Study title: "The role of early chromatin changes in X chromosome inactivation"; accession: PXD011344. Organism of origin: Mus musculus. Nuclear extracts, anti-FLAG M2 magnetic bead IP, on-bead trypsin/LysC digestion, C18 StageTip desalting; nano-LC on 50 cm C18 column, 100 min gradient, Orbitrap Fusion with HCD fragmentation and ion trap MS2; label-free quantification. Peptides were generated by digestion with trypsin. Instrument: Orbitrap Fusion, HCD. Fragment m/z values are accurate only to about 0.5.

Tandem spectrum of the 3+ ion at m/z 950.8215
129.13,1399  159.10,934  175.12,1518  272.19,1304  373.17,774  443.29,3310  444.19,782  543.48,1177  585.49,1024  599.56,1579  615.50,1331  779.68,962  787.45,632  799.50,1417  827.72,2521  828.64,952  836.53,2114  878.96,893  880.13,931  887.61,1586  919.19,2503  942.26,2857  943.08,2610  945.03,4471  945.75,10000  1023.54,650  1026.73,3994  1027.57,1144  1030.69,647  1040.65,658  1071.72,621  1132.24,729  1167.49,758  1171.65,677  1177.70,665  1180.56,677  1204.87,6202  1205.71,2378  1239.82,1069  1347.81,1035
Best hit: RSENRVVVSGLPPSGSWQDLKDHMR (confidence 90%)
PTMs: none; Formula: C121H196N40O38S; Calculated mass: 2849.4355 Da; Bond coverage: 6 of 24; Neutral mass: 2849.443 Da
Marked peaks: 129.13 = a1 | 159.10 = imm. W | 175.12 = y1 | 373.17 = b3 | 443.29 = y3 | 444.19 = y3 isotope | 599.56 = b11++ | 799.50 = y6 | 827.72 = y14++ | 945.03 = prec-H2O+++ | 1026.73 = b19++ | 1180.56 = b11-NH3 | 1204.87 = b22++ | 1239.82 = y22++ | 1347.81 = y24++